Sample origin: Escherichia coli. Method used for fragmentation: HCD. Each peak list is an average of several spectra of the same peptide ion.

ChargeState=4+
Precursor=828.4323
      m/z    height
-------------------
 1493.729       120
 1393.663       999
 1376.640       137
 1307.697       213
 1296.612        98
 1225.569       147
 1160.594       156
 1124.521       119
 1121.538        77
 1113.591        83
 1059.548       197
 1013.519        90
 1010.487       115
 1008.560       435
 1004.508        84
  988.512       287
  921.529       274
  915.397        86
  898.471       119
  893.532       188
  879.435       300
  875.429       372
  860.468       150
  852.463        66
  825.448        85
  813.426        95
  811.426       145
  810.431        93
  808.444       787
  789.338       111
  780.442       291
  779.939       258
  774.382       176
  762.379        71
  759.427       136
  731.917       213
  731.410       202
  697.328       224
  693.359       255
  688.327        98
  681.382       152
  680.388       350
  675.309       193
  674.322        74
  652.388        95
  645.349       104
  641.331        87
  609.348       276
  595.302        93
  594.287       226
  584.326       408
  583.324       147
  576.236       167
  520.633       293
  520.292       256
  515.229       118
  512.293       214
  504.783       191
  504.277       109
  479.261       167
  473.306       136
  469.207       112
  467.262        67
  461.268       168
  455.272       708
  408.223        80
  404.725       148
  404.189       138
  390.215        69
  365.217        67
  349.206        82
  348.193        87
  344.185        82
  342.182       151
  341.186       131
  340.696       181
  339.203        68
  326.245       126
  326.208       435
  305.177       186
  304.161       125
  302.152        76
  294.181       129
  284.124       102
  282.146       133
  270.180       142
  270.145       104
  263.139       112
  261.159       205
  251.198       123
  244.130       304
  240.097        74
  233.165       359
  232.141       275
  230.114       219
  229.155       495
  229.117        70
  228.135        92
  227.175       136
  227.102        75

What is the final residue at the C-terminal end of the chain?
K = lysine.

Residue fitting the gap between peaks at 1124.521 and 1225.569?
The difference is 101.048, which corresponds to threonine (T), residue mass 101.048.

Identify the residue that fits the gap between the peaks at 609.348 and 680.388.
Difference 71.040, in line with alanine (A) (residue mass 71.037).

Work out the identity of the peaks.
y2 +FK (294.181); y3 +N (408.223); y4 +A (479.261); y5 +D (594.287); y6 +V (693.359); y7 +W (879.435); y8 +M (1010.487); y9 +N (1124.521); y10 +T (1225.569); y11 +A (1296.612); y12 +P (1393.663); y12(2+) (697.328); b4 (455.272); b6 +PG (609.348); b6(2+) (305.177); b7 +A (680.388); b7(2+) (340.696); b8 +Q (808.444); b8(2+) (404.725); b9 +I (921.529); b9(2+) (461.268); b10 +S (1008.560); b10(2+) (504.783); b13 +PTT (1307.697); b15(2+) +PL (759.427); b17(2+) +MA (860.468); y3-H2O (390.215); y12-NH3 (1376.640); y12-H2O(2+) (688.327); b13-H2O(2+) (645.349); a7 (652.388); a8 (780.442); a9 (893.532); internal-VQ (228.135); internal-PAT (270.145); internal-AVV (270.180); internal-MAV (302.152); internal-PLM (342.182); internal-PGAQI (467.262); internal-PLMAV (512.293); internal-PATNM (515.229); internal-PTTPLM (641.331); b7 isotope (681.382)

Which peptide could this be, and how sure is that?
RAVQPGAQISPTTPLMAVVPATNMWVDANFK
ID confidence: secure, 99%
Competing matches: none close

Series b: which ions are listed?
b4, b6, b7, b8, b9, b10, b13, b15 and b17.